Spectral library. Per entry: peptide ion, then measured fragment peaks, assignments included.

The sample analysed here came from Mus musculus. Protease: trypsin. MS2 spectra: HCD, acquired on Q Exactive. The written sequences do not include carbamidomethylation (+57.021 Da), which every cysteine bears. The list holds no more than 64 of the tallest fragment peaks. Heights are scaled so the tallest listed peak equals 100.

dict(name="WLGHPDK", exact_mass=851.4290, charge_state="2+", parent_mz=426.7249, msms=[(60.045, 5), (70.066, 19, "P immonium"), (72.081, 37), (74.060, 21), (84.045, 19), (84.081, 35, "K-NH3 immonium"), (86.097, 100, "L/I immonium"), (88.040, 4, "D immonium"), (101.071, 17), (102.055, 14), (104.053, 11), (106.049, 6), (110.071, 23, "H immonium"), (120.081, 5), (129.103, 33, "y1-H2O"), (130.066, 11), (130.086, 23, "y1-NH3"), (132.081, 19), (136.076, 12), (143.118, 6), (147.113, 31, "y1"), (158.092, 9), (159.092, 56, "W immonium"), (159.112, 10), (170.060, 21), (175.119, 16), (181.061, 5), (185.165, 13), (186.088, 5), (187.088, 4), (187.144, 89), (195.089, 8), (200.143, 7), (207.113, 8), (215.139, 14), (226.119, 6), (227.067, 6), (228.135, 10), (232.141, 29), (255.150, 15), (260.197, 5), (272.176, 26, "a2"), (304.162, 5), (308.172, 6, "int LGH"), (333.147, 5), (359.193, 30, "y3"), (404.186, 7), (405.693, 8), (417.192, 5), (418.210, 24, "parent-NH3^2"), (449.230, 5), (474.214, 11), (474.714, 11), (480.281, 5), (519.216, 10), (530.755, 8), (531.259, 14), (553.275, 19, "y5"), (638.280, 7), (647.308, 6), (666.364, 14, "y6"), (689.305, 7), (719.356, 4), (833.373, 5)])
Chance of being right: 99%